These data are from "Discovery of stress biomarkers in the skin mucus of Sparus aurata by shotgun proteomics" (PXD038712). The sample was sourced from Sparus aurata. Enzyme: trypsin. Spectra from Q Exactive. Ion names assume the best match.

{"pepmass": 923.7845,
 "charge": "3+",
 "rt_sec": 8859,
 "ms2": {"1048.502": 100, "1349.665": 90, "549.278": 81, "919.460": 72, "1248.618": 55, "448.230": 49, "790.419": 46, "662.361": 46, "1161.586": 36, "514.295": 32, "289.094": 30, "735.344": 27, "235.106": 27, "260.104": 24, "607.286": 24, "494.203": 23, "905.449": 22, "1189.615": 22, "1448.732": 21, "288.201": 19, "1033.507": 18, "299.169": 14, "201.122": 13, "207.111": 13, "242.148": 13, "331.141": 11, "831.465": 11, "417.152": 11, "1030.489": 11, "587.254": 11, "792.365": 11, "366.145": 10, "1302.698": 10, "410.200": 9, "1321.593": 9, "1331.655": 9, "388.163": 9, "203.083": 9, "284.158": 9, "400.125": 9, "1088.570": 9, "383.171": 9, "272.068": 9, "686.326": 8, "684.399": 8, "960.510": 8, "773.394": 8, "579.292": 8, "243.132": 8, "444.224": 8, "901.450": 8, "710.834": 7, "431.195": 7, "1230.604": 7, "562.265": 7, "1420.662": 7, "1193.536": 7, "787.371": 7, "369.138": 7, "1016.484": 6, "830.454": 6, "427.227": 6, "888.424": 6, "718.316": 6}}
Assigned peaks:
y2 +LR: 288.201
y3 +C(cam): 448.230
y4 +T: 549.278
y5 +L: 662.361
y6 +Q: 790.419
y7 +E: 919.460
y8 +E: 1048.502
y9 +L: 1161.586
y10 +S: 1248.618
y11 +T: 1349.665
y12 +V: 1448.732
b2 +YA: 235.106
b3 +M: 366.145
b4 +Q: 494.203
b5 +L: 607.286
b6 +Q: 735.344
b7 +G: 792.365
b8 +L: 905.449
b9 +Q: 1033.507
b10 +C(cam): 1193.536
b11 +Q: 1321.593
b12 +V: 1420.662
y6-NH3: 773.394
y7-H2O: 901.450
y8-H2O: 1030.489
y10-H2O: 1230.604
y11-H2O: 1331.655
b6-NH3: 718.316
b8-NH3: 888.424
b9-NH3: 1016.484
a2: 207.111
a5: 579.292
internal-VT: 201.122
internal-AM: 203.083
internal-QL: 242.148
internal-LE: 243.132
internal-MQ: 260.104
internal-QC(cam): 289.094
internal-LQG: 299.169
internal-AMQ: 331.141
internal-C(cam)QV: 388.163
internal-QC(cam)Q: 417.152
internal-QLQG: 427.227
internal-AMQL: 444.224
Candidate: YAMQLQGLQC(cam)QVTSLEEQLTC(cam)LR
Probability correct: 0.99
Error: +0.8 ppm
Intensity explained: 84%
Bonds covered: 20 of 22
Organism: Sparus aurata
Order not shown by the fragments: Y1-A2, L22-R23